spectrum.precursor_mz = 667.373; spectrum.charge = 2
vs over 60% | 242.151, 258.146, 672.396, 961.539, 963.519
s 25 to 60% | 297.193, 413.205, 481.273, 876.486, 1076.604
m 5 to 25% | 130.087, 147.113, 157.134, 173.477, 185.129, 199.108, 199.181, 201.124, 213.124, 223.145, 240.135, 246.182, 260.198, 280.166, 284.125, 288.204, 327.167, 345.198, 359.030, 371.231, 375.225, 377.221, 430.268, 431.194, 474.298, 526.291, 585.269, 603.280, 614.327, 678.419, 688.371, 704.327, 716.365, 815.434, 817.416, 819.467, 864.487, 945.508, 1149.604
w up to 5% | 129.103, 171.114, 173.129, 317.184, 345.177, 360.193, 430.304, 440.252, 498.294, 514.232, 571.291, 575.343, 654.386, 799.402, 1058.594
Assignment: SGILSGFPTVDIK [secure]
Mods: none | Monoisotopic mass: 1332.7289 Da | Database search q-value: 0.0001 | Source protein: Elongation factor G (fusA, Q72CI3)
Fragment annotation: 129.103: y1-H2O | 130.087: y1-NH3 | 147.113: y1 | 171.114: GI internal | 173.129: LS-CO internal | 199.108: PT internal | 201.124: LS internal | 240.135: b3-H2O | 258.146: b3 | 260.198: y2 | 371.231: b4 | 375.225: y3 | 413.205: PTVD internal | 440.252: b5-H2O | 474.298: y4 | 526.291: PTVDI internal | 575.343: y5 | 654.386: y6-H2O | 672.396: y6 | 819.467: y7 | 876.486: y8 | 945.508: y9-H2O | 963.519: y9 | 1058.594: y10-H2O | 1076.604: y10
Looks chimeric with: LAGMPGEFTAIVK (2+, m/z 667.37): 185.129: b2 | 242.151: b3 | 246.182: y2 | 430.304: y4 | 678.419: y6 | 864.487: y8 | 961.539: y9 | 1149.604: y11

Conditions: Sample from Nitratidesulfovibrio vulgaris str. Hildenborough. Experimental condition: strain: Hildenborough DSM 644; material: whole cell pellet; treatment: no sulfamethoxazole; dose: 0 µM; medium: hydrogen, acetate, sulfate; time: day 31, late stationary phase; extract: tryptic digest of crude extract. The digesting enzyme was trypsin. Setup: Orbitrap Fusion, HCD.